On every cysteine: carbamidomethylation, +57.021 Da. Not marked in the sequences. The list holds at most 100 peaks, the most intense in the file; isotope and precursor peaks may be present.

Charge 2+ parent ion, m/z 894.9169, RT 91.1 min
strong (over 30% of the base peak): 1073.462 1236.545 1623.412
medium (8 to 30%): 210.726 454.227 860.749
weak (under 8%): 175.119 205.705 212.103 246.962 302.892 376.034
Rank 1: [Gln->pyro-Glu]-QITQVYGFYEECLR
Confidence in the match: fairly high
Modified residues: cyclisation to pyroglutamate on the N-terminus
Calculated mass: 1787.8189 Da
Share of listed intensity explained: 55%
Backbone bonds with an ion: 4 of 13
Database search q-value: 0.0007
Source protein: Serine/threonine-protein phosphatase (CHLRE_09g391023v5, A0A2K3DE67)
Taxon: Chlamydomonas reinhardtii
Measured neutral mass: 1787.819 Da
Order taken from the database: Q1-Q4, G7-L13
Fragment ions:
* 175.12 = y1
* 454.23 = b4
* 1073.46 = y8
* 1236.55 = y9

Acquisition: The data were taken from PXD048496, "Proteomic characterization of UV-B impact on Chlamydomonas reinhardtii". The material is from Chlamydomonas reinhardtii. Conditions of this sample: material: cells, membrane-enriched pellet; treatment: control (UV-B blocked); time: 16 h; medium: High Salt Medium. Protease used: trypsin. Run on Q Exactive HF.